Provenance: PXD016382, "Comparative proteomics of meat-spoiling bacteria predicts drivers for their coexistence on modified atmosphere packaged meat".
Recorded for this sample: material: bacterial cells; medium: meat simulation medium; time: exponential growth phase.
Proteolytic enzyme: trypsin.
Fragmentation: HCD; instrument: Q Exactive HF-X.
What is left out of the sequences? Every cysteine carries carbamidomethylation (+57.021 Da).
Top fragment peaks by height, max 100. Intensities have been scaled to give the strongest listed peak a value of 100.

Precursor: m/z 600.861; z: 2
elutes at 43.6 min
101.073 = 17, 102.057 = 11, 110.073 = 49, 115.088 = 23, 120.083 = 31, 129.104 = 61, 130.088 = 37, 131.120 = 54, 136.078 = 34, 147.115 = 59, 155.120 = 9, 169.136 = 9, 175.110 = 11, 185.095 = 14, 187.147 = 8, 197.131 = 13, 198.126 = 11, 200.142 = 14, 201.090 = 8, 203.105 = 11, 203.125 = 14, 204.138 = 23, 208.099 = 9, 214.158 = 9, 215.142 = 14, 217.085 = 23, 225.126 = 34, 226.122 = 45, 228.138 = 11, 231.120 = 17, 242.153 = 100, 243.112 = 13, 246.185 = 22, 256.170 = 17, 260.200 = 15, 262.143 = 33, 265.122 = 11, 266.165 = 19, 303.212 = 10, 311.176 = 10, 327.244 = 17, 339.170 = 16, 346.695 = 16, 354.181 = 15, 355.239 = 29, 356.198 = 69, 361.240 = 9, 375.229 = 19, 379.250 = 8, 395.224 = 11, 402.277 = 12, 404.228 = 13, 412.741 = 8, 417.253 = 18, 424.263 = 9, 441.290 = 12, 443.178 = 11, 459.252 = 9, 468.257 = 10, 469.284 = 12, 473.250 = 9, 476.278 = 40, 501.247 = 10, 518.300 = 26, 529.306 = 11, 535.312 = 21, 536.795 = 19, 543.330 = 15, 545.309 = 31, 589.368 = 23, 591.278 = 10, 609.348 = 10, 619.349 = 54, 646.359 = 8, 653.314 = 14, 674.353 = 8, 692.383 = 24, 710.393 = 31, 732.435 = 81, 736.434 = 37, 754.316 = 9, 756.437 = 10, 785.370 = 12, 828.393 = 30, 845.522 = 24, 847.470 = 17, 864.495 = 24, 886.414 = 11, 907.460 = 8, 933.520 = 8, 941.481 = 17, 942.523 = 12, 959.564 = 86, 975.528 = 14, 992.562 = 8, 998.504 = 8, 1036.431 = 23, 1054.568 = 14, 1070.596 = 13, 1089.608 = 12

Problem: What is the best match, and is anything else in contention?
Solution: IQNILTTNVGK
How sure: near certain
Other candidates: -

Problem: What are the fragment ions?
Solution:
  147.115 y1
  204.138 y2
  417.253 y4
  518.300 y5
  619.349 y6
  732.435 y7
  845.522 y8
  959.564 y9
  242.153 b2
  356.198 b3
  469.284 b4
  129.104 y1-H2O
  130.088 y1-NH3
  1070.596 y10-NH3
  535.312 y10-H2O++
  225.126 b2-NH3
  339.170 b3-NH3
  214.158 a2
  441.290 a4
  101.073 immonium Q
Likely co-fragmented peptide: HKLTETPQQFITLDK/3 at m/z 600.34, with y2 262.143, b2 266.165, y3 375.229, b3 379.250, y4 476.278, y5 589.368, b5 609.348, b6 710.393, y6 736.434, y7 864.495, y8 992.562, y9 1089.608